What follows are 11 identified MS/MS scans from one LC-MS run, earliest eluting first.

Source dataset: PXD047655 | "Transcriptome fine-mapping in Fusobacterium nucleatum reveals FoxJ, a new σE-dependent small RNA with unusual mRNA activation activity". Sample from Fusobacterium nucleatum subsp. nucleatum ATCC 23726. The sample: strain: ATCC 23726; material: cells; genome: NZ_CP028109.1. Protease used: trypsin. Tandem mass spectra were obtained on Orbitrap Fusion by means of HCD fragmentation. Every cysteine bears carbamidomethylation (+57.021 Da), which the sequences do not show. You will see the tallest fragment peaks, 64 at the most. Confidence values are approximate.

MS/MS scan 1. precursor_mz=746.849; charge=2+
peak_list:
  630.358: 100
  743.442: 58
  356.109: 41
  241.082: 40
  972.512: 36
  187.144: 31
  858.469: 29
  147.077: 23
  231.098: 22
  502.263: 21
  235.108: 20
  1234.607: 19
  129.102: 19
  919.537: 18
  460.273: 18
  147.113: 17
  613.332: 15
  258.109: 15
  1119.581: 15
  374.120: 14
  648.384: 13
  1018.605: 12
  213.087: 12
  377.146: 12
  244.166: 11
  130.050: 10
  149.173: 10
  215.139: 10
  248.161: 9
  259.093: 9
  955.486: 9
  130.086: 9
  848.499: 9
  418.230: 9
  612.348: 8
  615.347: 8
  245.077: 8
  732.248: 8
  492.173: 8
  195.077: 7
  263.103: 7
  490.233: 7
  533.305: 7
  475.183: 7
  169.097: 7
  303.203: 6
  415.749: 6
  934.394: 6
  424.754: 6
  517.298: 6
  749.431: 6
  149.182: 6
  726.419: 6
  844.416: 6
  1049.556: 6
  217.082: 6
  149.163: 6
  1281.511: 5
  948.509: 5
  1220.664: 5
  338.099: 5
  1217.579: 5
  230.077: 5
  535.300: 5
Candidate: EEDFNDIPRETK (confidence 99%)
Monoisotopic mass: 1491.6842 Da
Bond coverage: 9 of 11
Protein match: Uncharacterized protein (HMPREF0397_0616, D5RBN1)
Labelled peaks:
y1 147.113
y2 248.161
y4 533.305
y5 630.358
y6 743.442
y7 858.469
y8 972.512
y9 1119.581
y10 1234.607
b2 259.093
b3 374.120
y1-H2O 129.102
y1-NH3 130.086
y5-H2O 612.348
y5-NH3 613.332
y6-NH3 726.419
y8-NH3 955.486
y10-NH3 1217.579
b2-H2O 241.082
b3-H2O 356.109
b6-H2O 732.248
a2 231.098
internal ED-CO 217.082
internal ND 230.077
internal DF-CO 235.108
internal ED 245.077
internal DF 263.103
internal DFN 377.146
internal FNDI 490.233
internal DFND 492.173

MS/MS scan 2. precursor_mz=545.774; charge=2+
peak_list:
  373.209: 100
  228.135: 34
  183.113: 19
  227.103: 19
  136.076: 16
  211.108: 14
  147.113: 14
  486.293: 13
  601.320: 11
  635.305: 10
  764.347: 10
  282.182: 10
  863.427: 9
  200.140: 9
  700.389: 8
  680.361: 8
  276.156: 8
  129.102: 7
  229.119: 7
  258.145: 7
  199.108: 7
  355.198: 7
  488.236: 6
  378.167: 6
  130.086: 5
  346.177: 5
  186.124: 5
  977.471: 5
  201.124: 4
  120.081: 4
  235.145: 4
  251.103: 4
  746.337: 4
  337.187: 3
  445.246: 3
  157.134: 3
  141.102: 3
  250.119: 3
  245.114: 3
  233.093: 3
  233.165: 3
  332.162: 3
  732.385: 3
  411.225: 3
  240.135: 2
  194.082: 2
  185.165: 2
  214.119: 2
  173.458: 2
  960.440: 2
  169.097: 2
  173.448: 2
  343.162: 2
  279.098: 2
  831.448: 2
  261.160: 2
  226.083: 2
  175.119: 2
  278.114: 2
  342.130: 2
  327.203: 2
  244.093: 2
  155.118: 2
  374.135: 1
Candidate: LNVEFDPEK (confidence 99%)
Monoisotopic mass: 1089.5342 Da
Bond coverage: 7 of 8
Protein match: ABC transporter, substrate-binding protein, family 5 (HMPREF0397_1636, D5REK1)
Labelled peaks:
y1 147.113
y2 276.156
y3 373.209
y4 488.236
y5 635.305
y6 764.347
b2 228.135
b3 327.203
y1-H2O 129.102
y1-NH3 130.086
y2-H2O 258.145
y3-H2O 355.198
y6-H2O 746.337
y8-NH3 960.440
b2-NH3 211.108
a2 200.140
internal NV-CO 186.124
internal PE-CO 199.108
internal VE-CO 201.124
internal NV 214.119
internal PE 227.103
internal VE 229.119
internal DPE 342.130
internal NVE 343.162
Imm-F 120.081

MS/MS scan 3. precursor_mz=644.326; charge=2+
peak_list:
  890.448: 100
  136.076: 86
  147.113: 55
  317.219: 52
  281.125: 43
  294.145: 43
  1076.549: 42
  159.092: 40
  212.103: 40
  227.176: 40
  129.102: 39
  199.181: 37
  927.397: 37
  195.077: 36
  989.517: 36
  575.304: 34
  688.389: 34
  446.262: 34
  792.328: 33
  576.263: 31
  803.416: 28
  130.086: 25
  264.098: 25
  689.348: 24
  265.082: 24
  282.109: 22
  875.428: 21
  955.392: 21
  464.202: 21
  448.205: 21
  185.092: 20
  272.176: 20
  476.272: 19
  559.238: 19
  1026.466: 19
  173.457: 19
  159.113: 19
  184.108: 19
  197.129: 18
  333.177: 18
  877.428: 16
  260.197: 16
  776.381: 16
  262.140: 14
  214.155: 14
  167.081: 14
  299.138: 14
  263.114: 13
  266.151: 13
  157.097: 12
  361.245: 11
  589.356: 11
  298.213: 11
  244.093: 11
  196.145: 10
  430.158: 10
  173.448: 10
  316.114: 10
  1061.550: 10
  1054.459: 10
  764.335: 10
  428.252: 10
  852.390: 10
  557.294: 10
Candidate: NPSVSDIEEGLK (confidence 99%)
Monoisotopic mass: 1286.6354 Da
Bond coverage: 10 of 11
Protein match: DAK2 domain fusion protein YloV (degV, D5REZ9)
Labelled peaks:
y1 147.113
y2 260.197
y3 317.219
y4 446.262
y5 575.304
y6 688.389
y7 803.416
y8 890.448
y9 989.517
y10 1076.549
b2 212.103
b3 299.138
y1-H2O 129.102
y1-NH3 130.086
y4-H2O 428.252
y5-H2O 557.294
b2-NH3 195.077
b3-H2O 281.125
b3-NH3 282.109
a2 184.108
internal PS-CO 157.097
internal PS-H2O 167.081
internal PS 185.092
internal EEG 316.114
Another precursor seems to contribute: YQDRDNYVWIQDADK (3+, m/z 643.63): y2 262.140, y3 333.177, y4 448.205, y5 576.263, y6 689.348, b6 792.328, y7 875.428, b7 955.392, b8 1054.459

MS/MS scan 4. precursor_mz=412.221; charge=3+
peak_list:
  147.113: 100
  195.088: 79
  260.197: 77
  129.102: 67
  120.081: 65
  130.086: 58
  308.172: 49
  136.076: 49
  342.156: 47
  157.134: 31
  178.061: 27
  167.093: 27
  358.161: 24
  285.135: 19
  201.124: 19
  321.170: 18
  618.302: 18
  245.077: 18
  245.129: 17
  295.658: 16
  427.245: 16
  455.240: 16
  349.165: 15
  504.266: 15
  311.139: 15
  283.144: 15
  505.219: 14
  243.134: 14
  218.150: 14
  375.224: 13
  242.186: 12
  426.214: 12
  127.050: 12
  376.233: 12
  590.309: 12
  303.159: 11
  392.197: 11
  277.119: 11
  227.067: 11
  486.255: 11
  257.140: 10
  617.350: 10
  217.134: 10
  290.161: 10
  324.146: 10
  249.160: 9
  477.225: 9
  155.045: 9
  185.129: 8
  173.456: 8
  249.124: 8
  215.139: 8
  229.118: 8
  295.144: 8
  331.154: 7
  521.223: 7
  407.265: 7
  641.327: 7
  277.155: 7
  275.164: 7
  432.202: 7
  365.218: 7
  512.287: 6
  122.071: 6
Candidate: LGHFYLEDIK (confidence 99%)
Monoisotopic mass: 1233.6394 Da
Bond coverage: 7 of 9
Protein match: Putative HPr kinase/phosphorylase (hprK, Q8R5N8)
Labelled peaks:
y1 147.113
y2 260.197
y3 375.224
y4 504.266
y5 617.350
b3 308.172
b4 455.240
b5 618.302
y1-H2O 129.102
y1-NH3 130.086
y2-H2O 242.186
y4-H2O 486.255
b3-H2O 290.161
a4 427.245
a5 590.309
internal GHF 342.156
internal LED 358.161
internal GHFY 505.219
internal YLED 521.223
Imm-F 120.081
Imm-Y 136.076

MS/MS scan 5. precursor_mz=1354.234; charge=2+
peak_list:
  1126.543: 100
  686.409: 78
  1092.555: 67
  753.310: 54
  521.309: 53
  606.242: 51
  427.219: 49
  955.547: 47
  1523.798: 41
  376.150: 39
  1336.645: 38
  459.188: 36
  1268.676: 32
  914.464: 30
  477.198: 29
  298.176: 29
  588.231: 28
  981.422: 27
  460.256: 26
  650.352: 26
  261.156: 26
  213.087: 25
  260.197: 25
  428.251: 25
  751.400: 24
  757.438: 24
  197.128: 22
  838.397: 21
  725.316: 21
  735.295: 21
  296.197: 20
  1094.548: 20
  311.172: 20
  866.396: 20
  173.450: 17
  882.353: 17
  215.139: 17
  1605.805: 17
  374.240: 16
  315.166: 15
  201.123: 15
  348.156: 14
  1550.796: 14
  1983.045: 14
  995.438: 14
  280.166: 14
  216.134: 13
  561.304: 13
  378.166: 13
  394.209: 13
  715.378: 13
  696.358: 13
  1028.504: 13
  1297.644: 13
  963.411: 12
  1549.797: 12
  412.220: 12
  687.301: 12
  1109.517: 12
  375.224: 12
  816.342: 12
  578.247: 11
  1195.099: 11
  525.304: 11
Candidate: ITVNPVTPFSKPSAPSEPTAPTIDIK (confidence 90%)
Monoisotopic mass: 2706.4480 Da
Bond coverage: 10 of 25
Protein match: Autotransporter beta-domain protein (HMPREF0397_1283, D5RDJ8)
Labelled peaks:
y2 260.197
y3 375.224
y6 686.409
y9 955.547
y12 1268.676
y15 1523.798
y19 1983.045
b2 215.139
b4 428.251
b5 525.304
b2-H2O 197.128
b3-H2O 296.197
internal PVT-H2O 280.166
internal PVT 298.176
internal VNP 311.172
internal TVN 315.166
internal TVNP 412.220
internal PTID 427.219
internal PFSK 460.256

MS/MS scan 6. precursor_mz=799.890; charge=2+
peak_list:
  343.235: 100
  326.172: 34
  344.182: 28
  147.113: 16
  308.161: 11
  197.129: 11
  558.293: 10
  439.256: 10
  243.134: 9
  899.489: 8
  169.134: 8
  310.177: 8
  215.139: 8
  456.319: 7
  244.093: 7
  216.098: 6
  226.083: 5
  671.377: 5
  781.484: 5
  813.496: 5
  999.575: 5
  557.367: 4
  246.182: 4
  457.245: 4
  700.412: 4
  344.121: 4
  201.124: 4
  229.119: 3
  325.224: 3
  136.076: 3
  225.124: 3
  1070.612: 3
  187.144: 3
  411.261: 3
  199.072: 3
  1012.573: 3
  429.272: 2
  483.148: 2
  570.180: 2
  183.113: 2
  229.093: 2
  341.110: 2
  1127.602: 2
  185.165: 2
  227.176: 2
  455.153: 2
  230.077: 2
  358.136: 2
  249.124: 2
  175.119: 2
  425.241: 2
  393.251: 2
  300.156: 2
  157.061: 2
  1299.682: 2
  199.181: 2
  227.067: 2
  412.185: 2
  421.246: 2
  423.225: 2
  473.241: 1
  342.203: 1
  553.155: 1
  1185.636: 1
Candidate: NENNDIVEITFYK (confidence 99%)
Monoisotopic mass: 1597.7624 Da
Bond coverage: 10 of 12
Protein match: MORN repeat protein (HMPREF0397_1313, D5RDM8)
Labelled peaks:
y1 147.113
y2 310.177
y3 457.245
y4 558.293
y5 671.377
y7 899.489
y8 1012.573
y9 1127.602
b2 244.093
b3 358.136
b2-H2O 226.083
b2-NH3 227.067
b3-NH3 341.110
b4-NH3 455.153
b5-NH3 570.180
a2 216.098
internal EIT-H2O 326.172
internal IVE 342.203
internal NND 344.121
internal EIT 344.182
internal TFY 412.185
Imm-Y 136.076

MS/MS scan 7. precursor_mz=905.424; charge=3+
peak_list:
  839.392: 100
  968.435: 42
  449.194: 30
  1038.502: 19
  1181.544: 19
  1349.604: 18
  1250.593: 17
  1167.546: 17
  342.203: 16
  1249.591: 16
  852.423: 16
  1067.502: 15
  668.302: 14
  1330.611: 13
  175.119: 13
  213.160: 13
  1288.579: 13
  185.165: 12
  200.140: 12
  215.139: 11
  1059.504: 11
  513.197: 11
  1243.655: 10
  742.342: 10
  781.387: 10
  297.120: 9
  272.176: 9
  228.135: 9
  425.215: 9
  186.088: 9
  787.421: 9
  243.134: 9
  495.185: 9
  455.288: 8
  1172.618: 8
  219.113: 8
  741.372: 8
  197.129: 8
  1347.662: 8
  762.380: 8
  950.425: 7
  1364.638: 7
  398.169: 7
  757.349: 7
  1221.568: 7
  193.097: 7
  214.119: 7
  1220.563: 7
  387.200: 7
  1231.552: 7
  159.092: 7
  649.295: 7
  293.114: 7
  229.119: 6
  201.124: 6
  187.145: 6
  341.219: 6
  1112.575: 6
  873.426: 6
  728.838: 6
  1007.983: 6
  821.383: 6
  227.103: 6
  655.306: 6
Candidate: GNTDEAISRFEELANVEPSTEYSR (confidence 90%)
Monoisotopic mass: 2713.2467 Da
Bond coverage: 11 of 23
Protein match: Tetratricopeptide repeat protein (HMPREF0397_1026, D5RCU1)
Labelled peaks:
y1 175.119
y3 425.215
y5 655.306
y6 742.342
y7 839.392
y8 968.435
y9 1067.502
y10 1181.544
y21++ 1221.568
b11 1220.563
b12 1349.604
y7-H2O 821.383
y8-H2O 950.425
y12-H2O 1347.662

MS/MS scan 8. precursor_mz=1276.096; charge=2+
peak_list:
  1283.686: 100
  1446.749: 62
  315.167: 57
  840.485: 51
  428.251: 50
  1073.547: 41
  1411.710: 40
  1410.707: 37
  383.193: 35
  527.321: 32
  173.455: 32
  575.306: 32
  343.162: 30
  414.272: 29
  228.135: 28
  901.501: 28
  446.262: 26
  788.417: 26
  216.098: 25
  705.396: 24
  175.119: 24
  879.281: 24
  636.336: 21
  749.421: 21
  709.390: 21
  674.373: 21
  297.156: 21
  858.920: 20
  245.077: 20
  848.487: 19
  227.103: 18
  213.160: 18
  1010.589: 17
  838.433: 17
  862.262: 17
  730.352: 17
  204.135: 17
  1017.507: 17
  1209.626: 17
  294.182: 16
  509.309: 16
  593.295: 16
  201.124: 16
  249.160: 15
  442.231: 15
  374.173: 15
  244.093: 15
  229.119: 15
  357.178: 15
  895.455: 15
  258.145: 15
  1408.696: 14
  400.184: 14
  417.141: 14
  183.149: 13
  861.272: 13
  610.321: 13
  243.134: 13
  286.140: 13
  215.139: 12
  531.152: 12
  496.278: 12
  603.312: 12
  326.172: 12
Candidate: DESCGSNELIYPIGDLNVEGIEK (confidence 90%)
Monoisotopic mass: 2550.1796 Da
Bond coverage: 10 of 22
Protein match: von Willebrand factor type A domain protein (HMPREF0397_0220, D5RAI5)
Labelled peaks:
y4 446.262
y5 575.306
y6 674.373
y7 788.417
y8 901.501
y10 1073.547
y12 1283.686
y13 1446.749
b2 245.077
b8 879.281
y2-H2O 258.145
y4-H2O 428.251
b5-H2O 531.152
b8-H2O 861.272
internal IGD 286.140
internal DLN 343.162
internal NEL 357.178
internal PIGD 383.193
internal GDLN 400.184
internal DLNV 442.231
internal PIGDL 496.278
internal PIGDLN 610.321

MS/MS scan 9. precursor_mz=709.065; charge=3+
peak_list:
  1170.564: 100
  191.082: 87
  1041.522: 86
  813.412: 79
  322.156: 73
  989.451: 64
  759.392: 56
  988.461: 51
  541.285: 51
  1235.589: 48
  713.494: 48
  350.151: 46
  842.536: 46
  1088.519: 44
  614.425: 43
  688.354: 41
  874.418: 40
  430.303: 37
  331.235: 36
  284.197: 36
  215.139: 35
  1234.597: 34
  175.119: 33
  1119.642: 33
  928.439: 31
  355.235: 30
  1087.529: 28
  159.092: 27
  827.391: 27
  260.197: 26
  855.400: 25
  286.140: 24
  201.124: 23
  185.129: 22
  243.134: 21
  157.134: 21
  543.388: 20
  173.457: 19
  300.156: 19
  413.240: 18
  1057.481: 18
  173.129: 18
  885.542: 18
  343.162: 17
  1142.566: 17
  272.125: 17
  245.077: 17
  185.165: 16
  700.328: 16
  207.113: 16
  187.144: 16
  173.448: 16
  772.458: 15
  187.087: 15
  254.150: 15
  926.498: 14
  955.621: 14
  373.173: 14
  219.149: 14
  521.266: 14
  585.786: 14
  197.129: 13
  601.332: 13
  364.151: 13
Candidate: ITTREPDLDELEVAIVAIK (confidence 99%)
Monoisotopic mass: 2124.1678 Da
Bond coverage: 13 of 18
Protein match: DUF1385 domain-containing protein (HMPREF0397_0943, D5RCK8)
Labelled peaks:
y2 260.197
y3 331.235
y4 430.303
y5 543.388
y6 614.425
y7 713.494
y8 842.536
y9 955.621
b2 215.139
b5 601.332
b7 813.412
b8 926.498
b9 1041.522
b9++ 521.266
b10 1170.564
b10++ 585.786
b2-H2O 197.129
a2 187.144
a10 1142.566
internal VAI 284.197
internal EVA 300.156
internal AIVA 355.235
internal LEVA 413.240

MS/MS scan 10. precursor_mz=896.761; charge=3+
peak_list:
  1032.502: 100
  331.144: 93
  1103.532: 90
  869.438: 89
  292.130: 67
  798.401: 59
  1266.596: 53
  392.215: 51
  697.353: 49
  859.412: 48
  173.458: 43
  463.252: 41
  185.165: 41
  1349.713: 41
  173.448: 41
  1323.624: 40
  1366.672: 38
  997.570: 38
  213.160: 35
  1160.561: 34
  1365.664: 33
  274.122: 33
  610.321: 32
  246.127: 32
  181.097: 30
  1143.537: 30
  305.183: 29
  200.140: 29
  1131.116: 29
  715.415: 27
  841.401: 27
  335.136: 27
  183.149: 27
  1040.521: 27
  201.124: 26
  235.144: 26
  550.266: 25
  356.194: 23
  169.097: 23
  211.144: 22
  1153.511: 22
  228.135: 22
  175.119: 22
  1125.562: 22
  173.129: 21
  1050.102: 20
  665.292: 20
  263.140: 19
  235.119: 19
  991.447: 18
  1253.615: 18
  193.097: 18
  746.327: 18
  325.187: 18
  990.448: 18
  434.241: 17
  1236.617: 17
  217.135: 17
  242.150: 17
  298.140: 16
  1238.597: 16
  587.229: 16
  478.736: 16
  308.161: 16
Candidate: IPHFYNSPFYVYQYATSFASSAK (confidence 99%)
Monoisotopic mass: 2687.2696 Da
Bond coverage: 15 of 22
Protein match: Oligopeptidase F (pepF, D5REC7)
Labelled peaks:
y3 305.183
y4 392.215
y5 463.252
y6 610.321
y7 697.353
y8 798.401
y9 869.438
y10 1032.502
y11 1160.561
y12 1323.624
b2 211.144
b7 859.412
b8++ 478.736
b9 1103.532
b10 1266.596
b11 1365.664
y2-H2O 200.140
y2-NH3 201.124
y11-NH3 1143.537
b7-H2O 841.401
a2 183.149
a10 1238.597
internal PH 235.119
internal YV-CO 235.144
internal YV 263.140
internal YQ 292.130
internal PHFYNS 746.327
b11 iso1 1366.672

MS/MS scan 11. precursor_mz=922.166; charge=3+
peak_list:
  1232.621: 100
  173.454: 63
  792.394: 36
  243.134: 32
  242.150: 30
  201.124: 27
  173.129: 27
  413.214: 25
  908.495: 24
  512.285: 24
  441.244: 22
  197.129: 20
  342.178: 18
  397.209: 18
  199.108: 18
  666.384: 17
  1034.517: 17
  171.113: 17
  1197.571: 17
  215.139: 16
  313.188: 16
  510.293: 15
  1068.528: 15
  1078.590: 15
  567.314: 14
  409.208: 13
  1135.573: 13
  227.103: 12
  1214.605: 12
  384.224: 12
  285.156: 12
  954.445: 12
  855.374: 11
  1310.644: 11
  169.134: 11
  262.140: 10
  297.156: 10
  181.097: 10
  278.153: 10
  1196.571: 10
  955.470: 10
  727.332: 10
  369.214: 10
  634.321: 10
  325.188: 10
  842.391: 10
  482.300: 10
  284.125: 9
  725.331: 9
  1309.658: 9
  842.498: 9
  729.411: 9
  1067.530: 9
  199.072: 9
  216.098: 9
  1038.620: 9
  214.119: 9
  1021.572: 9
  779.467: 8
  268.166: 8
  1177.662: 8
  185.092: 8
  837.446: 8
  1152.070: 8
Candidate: AAVAAGAPEGLIGVIEIPTIEGTNELMK (confidence 99%)
Monoisotopic mass: 2763.4728 Da
Bond coverage: 15 of 27
Protein match: Acetaldehyde dehydrogenase (Acetylating) (HMPREF0397_1819, D5RF33)
Labelled peaks:
y2 278.153
y5 634.321
y7 792.394
y9 1034.517
y10 1135.573
y11 1232.621
b3 242.150
b4 313.188
b5 384.224
b6 441.244
b7 512.285
b11 908.495
b12 1021.572
b13 1078.590
b14 1177.662
y11-H2O 1214.605
internal PEG 284.125
internal AGAP 297.156
internal PEGL 397.209
internal PEGLI 510.293
internal PEGLIG 567.314